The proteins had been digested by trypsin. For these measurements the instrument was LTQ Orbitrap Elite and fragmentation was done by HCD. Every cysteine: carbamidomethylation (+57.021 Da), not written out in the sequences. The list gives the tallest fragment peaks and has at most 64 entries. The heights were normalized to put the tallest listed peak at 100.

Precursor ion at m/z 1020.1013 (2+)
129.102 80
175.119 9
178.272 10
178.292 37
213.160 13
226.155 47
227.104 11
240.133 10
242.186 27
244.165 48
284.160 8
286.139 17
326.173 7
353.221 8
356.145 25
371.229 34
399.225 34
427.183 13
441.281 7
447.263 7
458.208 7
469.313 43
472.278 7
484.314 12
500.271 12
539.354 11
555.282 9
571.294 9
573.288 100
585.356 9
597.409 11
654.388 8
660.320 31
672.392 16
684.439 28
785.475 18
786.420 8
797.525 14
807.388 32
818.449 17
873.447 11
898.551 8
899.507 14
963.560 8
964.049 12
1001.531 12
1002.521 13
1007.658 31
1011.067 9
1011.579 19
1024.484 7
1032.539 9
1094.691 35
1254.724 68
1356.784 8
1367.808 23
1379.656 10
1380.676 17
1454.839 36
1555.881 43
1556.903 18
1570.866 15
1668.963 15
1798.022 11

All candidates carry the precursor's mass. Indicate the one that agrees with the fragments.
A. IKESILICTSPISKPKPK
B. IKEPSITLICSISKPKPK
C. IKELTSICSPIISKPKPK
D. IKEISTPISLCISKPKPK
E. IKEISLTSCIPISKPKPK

C, that is, IKELTSICSPIISKPKPK.

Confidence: 99%
Marked peaks: 244.165: y2, 469.313: y4, 597.409: y5, 684.439: y6, 797.525: y7, 1007.658: y9, 1094.691: y10, 1254.724: y11, 1367.808: y12, 1454.839: y13, 1555.881: y14, 1668.963: y15, 1798.022: y16, 899.507: y16++, 963.560: y17++, 242.186: b2, 371.229: b3, 484.314: b4, 585.356: b5, 672.392: b6, 785.475: b7, 1032.539: b9, 129.102: y1-H2O, 226.155: y2-H2O, 353.221: b3-H2O, 654.388: b6-H2O, 1011.579: precursor-NH3++, 441.281: int. SKPK, 458.208: int. ICSP, 472.278: int. KELT, 539.354: int. PIISK